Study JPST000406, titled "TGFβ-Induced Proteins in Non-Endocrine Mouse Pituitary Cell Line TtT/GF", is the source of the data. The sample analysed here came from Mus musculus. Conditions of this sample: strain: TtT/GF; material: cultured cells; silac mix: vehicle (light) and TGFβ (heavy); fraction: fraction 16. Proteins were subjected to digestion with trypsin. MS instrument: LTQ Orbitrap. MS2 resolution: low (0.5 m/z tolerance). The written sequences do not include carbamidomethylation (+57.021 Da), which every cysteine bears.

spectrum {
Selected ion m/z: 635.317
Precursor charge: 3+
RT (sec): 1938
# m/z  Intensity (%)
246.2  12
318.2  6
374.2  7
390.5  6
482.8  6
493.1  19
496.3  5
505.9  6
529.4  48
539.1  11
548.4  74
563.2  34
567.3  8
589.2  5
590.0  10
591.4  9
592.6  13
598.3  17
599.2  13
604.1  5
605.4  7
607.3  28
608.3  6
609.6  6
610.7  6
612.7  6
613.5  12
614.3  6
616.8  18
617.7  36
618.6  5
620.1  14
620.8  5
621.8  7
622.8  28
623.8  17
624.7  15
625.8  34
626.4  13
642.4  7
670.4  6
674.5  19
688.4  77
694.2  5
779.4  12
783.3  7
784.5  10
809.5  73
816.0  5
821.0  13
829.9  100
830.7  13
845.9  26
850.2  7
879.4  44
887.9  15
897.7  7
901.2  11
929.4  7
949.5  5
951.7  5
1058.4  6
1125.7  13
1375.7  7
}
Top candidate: GRPAPSQDMGQHLPGEVK
ID confidence: confident
Modified residues: none
Monoisotopic mass: 1902.9370 Da
Share of listed intensity explained: 55%
Cleavages seen: 9 of 17
Observed mass: 1902.929 Da
Residues whose order the peaks leave open: P3-D8, G10-Q11, P14-E16
Ions assigned: 246.2 (y2); 390.5 (y7 2+); 482.8 (y9 2+); 529.4 (y5); 548.4 (y10 2+); 563.2 (b11 2+); 616.8 (y17 3+); 622.8 (b12-H2O 2+); 642.4 (y6); 688.4 (b13 2+); 779.4 (y7); 809.5 (b8); 821.0 (b16-H2O 2+); 829.9 (b16 2+); 845.9 (y16 2+); 879.4 (b17 2+); 1125.7 (b11); 1375.7 (b13)